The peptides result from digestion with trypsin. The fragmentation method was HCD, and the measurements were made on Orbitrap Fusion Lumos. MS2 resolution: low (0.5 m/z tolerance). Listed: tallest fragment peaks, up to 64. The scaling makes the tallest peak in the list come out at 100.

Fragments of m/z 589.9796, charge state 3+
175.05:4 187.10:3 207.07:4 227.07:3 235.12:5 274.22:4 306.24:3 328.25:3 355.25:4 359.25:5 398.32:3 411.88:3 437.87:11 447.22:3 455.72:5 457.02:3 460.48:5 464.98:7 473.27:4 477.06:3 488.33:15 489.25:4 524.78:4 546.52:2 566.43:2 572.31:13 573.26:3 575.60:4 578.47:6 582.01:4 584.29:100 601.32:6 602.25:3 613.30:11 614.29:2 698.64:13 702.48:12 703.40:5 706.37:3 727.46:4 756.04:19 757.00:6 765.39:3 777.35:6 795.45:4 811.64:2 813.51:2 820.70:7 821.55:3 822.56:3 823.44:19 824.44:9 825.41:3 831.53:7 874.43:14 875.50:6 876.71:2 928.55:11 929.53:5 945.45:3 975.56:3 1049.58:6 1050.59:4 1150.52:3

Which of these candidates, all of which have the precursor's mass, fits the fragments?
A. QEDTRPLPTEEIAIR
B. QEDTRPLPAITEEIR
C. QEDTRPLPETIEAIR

QEDTRPLPETIEAIR, listed as C. Matched ions (b and y): 11 for A, 9 for B and 13 for C.

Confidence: 0.99
Fragment ions: 359.25 = y3; 464.98 = y8++; 488.33 = y4; 489.25 = y4 13C; 601.32 = y5; 602.25 = y5 13C; 613.30 = b5-NH3; 614.29 = b5-NH3 13C; 698.64 = y12++; 702.48 = y6; 703.40 = y6 13C; 727.46 = b6; 756.04 = y13++; 813.51 = y7-H2O; 823.44 = b7-NH3; 824.44 = b7-NH3 13C; 831.53 = y7; 928.55 = y8; 929.53 = y8 13C